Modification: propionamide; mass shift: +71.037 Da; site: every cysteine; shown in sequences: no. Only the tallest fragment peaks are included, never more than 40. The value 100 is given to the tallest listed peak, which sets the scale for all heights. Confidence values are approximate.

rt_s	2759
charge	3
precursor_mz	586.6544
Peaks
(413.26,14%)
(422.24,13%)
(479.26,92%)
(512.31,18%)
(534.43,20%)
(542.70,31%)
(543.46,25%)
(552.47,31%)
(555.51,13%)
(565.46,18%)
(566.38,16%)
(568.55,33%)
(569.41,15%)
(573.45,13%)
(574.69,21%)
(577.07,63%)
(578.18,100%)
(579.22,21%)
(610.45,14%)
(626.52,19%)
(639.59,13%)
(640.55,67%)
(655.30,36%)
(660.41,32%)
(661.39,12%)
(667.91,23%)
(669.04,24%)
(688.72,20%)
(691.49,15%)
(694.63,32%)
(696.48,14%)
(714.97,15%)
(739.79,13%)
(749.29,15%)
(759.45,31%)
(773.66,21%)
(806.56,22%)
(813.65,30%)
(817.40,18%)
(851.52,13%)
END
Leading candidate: GKLDAVAPVTDIVGM[Oxidation]QK (highly likely)
Modifications: oxidation on M15
Calculated monoisotopic mass: 1756.9393 Da
Precursor error: +1.2 ppm
Precursor neutral mass: 1756.941 Da
Residues the ladder does not order: G1-A7, P8-V9, T10-D11, M15-K17
Annotated peaks: [(422.24, "y3"), (479.26, "y4"), (534.43, "b11^2"), (552.47, "y10^2"), (578.18, "y5"), (579.22, "y5 iso1"), (640.55, "b13^2"), (655.30, "b7"), (669.04, "b14^2"), (691.49, "y6"), (806.56, "b16^2 or y7"), (851.52, "b9")]

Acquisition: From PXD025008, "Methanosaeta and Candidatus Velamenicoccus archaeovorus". Recorded for this sample: run type: fraction series; organism: Methanosaeta and Candidatus Velamenicoccus archaeovorus (enrichment culture); material: cells; medium: methanogenic medium with limonene as carbon source; fraction: gel slice 10. The proteins underwent trypsin digestion. Acquisition: CID on LTQ Orbitrap Velos. MS2 resolution: low (0.5 m/z tolerance).